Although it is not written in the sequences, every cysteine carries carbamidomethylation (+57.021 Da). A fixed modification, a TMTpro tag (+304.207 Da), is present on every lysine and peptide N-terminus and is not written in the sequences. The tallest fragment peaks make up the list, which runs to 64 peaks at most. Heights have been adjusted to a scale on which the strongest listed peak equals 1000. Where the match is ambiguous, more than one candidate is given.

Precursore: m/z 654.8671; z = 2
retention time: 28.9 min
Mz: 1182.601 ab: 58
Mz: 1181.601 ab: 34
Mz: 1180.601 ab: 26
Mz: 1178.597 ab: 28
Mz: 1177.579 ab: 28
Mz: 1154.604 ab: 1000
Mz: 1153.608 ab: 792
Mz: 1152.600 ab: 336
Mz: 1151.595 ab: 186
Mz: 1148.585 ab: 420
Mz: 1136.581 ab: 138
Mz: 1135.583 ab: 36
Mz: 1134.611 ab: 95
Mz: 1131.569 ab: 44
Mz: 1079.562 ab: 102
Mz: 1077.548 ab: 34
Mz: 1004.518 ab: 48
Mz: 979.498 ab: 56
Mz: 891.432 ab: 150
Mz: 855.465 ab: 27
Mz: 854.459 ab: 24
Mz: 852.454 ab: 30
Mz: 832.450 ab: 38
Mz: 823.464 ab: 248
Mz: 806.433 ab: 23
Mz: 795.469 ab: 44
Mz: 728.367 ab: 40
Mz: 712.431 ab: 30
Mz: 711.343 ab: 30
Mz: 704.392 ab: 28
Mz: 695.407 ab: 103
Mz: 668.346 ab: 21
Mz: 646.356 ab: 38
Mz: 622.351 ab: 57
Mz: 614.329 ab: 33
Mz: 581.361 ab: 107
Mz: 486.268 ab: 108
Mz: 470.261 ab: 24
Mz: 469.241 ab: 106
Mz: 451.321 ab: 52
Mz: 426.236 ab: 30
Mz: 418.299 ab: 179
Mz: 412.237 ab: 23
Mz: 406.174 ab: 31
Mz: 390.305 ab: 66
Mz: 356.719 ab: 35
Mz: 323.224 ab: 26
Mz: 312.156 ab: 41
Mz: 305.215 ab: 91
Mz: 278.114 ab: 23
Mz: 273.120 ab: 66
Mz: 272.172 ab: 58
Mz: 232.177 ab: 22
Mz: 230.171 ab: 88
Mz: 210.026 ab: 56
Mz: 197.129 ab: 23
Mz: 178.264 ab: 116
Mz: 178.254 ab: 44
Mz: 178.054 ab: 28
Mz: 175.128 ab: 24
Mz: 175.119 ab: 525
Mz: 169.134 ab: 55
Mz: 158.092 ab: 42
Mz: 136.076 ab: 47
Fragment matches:
y1 175.119
y4 486.268
y5 614.329
y6 728.367
y7 891.432
b1 418.299
b2 581.361
b3 695.407
b4 823.464
b7 1134.611
y1-NH3 158.092
y2-NH3 273.120
y4-NH3 469.241
y6-NH3 711.343
b4-NH3 806.433
a1 390.305
a4 795.469
p-NH3^2 646.356
internal PVD 312.156
internal YNQ 406.174
Y immonium 136.076
cleaved tag 305.215
Proposed peptide: LYNQPVDR (confidence 0.99)
Mods: only the fixed ones; Elemental formula: C52[13C]7H94N14[15N]2O17; Monoisotopic mass: 1307.7158 Da; Explained intensity: 34%; Cleavages seen: 5 of 7; Taxon: Mus musculus; Precursor neutral mass: 1307.720 Da; Order taken from the database: P5-D7

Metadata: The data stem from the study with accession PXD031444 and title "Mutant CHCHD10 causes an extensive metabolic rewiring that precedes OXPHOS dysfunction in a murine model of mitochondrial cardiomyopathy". The sample is from Mus musculus. Recorded for this sample: material: heart. Proteolysis: trypsin. Data were collected with HCD fragmentation on Orbitrap Fusion Lumos.